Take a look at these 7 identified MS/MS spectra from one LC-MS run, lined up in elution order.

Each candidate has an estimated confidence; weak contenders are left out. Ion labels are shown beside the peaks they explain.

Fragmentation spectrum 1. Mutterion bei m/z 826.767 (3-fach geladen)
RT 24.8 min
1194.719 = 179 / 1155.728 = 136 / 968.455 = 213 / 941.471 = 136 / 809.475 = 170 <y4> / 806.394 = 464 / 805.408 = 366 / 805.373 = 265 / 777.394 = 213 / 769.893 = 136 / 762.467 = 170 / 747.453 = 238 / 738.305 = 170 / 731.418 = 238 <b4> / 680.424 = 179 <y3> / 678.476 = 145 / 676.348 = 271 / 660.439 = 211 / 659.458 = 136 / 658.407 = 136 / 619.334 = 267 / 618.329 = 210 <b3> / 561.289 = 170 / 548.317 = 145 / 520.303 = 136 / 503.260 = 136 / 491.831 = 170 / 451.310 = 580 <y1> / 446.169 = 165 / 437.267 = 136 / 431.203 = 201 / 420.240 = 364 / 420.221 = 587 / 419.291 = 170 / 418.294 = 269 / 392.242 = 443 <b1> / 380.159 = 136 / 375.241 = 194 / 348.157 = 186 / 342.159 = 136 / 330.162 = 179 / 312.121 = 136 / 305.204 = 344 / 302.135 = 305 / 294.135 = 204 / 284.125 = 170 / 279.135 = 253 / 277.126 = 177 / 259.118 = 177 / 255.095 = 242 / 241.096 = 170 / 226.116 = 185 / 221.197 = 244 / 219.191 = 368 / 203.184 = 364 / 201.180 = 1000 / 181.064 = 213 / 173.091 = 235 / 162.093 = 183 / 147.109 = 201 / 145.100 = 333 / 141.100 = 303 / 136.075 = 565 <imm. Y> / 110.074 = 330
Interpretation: (itraq8)-SPELQEEFGYNAETQK(itraq8) - 90%
Calculated mass: 2477.2536 Da

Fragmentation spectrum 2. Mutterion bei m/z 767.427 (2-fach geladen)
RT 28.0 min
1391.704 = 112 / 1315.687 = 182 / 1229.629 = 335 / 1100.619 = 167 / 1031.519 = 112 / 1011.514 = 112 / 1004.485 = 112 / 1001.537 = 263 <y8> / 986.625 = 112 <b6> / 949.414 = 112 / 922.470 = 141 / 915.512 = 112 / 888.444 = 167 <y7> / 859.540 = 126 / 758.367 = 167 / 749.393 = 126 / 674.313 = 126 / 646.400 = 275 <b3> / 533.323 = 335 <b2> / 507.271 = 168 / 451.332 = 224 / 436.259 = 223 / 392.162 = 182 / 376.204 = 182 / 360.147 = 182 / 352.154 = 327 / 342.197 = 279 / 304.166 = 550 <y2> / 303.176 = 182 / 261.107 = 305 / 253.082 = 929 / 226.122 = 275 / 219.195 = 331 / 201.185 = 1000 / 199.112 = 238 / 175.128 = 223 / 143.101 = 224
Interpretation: (itraq8)-EVLLQVEDER - 90%
Calculated mass: 1532.8353 Da

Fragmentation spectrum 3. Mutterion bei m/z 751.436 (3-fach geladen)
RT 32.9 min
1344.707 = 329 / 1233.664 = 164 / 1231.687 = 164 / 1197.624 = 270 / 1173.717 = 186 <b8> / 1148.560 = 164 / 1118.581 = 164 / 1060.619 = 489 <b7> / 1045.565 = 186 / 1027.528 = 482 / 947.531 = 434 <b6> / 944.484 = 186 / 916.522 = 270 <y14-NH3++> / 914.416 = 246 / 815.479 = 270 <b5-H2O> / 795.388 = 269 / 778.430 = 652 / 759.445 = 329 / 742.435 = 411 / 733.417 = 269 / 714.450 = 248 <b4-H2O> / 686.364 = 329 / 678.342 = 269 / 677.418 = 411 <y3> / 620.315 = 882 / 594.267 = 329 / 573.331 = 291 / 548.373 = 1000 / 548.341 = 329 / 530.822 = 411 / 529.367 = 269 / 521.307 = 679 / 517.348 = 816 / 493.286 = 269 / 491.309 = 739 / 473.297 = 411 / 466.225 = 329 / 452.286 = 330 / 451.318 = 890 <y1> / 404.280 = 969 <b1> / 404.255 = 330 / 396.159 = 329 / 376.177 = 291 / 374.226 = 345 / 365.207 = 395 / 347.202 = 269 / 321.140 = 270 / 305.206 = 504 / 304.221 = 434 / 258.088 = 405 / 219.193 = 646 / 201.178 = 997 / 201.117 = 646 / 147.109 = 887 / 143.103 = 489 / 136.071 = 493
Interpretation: (itraq8)-VISQTNLITTVTPEK(itraq8) - 90%
Calculated mass: 2251.3249 Da

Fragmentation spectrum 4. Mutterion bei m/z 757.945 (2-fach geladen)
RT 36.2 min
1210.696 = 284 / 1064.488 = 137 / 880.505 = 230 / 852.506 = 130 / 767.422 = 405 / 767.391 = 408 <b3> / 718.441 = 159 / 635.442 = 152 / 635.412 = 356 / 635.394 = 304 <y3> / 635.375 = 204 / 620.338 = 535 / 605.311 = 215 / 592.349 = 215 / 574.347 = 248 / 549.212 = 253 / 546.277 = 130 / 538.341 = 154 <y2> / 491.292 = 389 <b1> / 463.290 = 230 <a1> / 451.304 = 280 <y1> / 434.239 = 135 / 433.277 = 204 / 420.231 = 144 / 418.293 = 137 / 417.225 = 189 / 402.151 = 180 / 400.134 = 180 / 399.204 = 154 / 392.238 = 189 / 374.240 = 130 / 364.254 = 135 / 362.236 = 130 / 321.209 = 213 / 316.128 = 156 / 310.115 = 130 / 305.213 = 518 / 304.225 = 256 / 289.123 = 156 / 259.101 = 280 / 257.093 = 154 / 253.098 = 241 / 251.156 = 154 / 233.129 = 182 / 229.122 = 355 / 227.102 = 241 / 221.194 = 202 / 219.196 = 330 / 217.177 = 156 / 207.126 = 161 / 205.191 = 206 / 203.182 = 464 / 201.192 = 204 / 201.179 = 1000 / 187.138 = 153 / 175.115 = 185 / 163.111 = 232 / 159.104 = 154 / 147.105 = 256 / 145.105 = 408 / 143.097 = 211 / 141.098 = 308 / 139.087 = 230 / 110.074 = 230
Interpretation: (itraq8)-WEFIPSK(itraq8) - 90%
Calculated mass: 1513.8754 Da

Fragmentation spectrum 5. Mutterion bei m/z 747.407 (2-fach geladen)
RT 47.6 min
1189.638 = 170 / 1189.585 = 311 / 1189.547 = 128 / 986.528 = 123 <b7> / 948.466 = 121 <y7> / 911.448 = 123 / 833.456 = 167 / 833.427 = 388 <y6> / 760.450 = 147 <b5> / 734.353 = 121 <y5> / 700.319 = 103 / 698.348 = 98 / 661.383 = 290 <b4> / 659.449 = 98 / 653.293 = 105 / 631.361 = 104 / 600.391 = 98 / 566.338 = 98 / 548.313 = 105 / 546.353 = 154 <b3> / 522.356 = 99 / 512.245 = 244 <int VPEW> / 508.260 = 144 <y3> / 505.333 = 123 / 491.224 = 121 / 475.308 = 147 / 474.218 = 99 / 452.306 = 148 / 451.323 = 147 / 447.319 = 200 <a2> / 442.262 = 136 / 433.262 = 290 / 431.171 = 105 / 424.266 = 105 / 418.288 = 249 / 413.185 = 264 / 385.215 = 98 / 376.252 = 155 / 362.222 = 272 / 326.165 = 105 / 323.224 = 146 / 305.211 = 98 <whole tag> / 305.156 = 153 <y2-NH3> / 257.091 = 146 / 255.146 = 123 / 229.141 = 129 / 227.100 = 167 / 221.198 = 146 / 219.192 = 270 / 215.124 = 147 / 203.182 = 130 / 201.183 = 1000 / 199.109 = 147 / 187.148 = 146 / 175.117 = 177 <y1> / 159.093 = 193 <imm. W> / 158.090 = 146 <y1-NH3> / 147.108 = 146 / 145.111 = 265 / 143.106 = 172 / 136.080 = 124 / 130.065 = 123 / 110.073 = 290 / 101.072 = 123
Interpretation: (itraq8)-GIADVPEWFR - 99%
Calculated mass: 1492.7981 Da

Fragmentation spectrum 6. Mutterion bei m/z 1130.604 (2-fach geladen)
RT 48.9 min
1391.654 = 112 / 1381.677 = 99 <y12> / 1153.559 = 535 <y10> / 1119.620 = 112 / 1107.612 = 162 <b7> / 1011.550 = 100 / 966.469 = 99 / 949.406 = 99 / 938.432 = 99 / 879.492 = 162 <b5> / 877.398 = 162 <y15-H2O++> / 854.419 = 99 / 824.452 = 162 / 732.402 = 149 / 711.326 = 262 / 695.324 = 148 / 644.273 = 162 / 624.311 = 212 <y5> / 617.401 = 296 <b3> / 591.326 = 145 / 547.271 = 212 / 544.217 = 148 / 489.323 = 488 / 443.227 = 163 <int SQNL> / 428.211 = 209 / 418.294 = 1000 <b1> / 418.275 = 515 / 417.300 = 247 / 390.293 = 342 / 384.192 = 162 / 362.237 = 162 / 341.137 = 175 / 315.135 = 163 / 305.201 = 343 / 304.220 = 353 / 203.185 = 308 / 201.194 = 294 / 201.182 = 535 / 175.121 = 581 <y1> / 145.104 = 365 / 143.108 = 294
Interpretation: (itraq8)-LAQDFLDSQNLSAYNTR - 90%
Calculated mass: 2259.1438 Da

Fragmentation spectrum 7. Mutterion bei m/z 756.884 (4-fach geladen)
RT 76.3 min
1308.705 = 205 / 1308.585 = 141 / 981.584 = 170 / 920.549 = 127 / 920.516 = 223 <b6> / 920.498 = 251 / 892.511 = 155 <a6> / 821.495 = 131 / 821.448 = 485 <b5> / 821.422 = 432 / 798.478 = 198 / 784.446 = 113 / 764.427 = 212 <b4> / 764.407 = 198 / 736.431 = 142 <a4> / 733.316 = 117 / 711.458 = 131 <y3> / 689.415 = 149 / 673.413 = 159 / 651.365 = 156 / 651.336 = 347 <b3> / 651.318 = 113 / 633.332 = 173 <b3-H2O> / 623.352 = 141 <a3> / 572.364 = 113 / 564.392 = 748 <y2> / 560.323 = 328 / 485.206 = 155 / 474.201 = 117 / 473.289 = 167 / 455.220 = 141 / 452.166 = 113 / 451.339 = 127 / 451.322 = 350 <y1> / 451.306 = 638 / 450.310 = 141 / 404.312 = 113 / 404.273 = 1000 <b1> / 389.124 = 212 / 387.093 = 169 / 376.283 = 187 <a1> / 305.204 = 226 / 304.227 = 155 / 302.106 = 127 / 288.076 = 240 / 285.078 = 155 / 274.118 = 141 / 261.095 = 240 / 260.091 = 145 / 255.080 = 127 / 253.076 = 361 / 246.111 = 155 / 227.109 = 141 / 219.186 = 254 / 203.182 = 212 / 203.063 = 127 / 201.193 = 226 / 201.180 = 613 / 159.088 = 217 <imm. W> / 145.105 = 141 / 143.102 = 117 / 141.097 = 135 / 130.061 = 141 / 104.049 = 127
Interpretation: (itraq8)-VSC(cam)LGVTDDGMAVATGSWDSFLK(itraq8) - 90%
Calculated mass: 3023.5194 Da

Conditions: The sample analysed here came from Rattus norvegicus. Protease for the digest: trypsin. Tandem mass spectra were obtained on TripleTOF 5600.